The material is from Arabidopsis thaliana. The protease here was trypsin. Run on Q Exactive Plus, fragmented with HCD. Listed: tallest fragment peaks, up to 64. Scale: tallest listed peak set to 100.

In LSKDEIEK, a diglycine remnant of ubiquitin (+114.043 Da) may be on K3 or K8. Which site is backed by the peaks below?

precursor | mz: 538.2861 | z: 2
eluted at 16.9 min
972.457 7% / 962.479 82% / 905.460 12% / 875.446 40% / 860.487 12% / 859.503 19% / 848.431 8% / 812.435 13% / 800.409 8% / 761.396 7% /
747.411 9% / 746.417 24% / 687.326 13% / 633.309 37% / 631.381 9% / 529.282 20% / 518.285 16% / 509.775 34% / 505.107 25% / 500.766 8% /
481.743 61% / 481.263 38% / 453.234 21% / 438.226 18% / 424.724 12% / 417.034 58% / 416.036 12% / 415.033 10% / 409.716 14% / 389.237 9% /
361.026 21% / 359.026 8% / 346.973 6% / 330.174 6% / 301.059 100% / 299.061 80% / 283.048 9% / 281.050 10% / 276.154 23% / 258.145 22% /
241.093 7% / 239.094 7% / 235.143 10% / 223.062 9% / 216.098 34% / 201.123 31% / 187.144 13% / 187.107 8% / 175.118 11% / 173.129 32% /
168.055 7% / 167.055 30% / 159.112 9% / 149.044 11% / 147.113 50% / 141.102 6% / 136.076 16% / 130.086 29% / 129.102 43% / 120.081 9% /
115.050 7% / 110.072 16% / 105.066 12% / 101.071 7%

The peptide is LSK(gg)DEIEK; the site is K3. For y(1) at 147.113, y(2) at 276.154 and y(5) at 633.309, K3 gives a match and placement on K8 gives none.

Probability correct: 0.99
Fragment annotation:
129.102 → y(1)-18
130.086 → y(1)-17
147.113 → y(1)
173.129 → a(2)
201.123 → b(2)
258.145 → y(2)-18
276.154 → y(2)
389.237 → y(3)
438.226 → y(6)^2
481.743 → y(7)^2
518.285 → y(4)
529.282 → p-18^2
633.309 → y(5)
687.326 → b(5)
800.409 → b(6)
875.446 → y(6)
962.479 → y(7)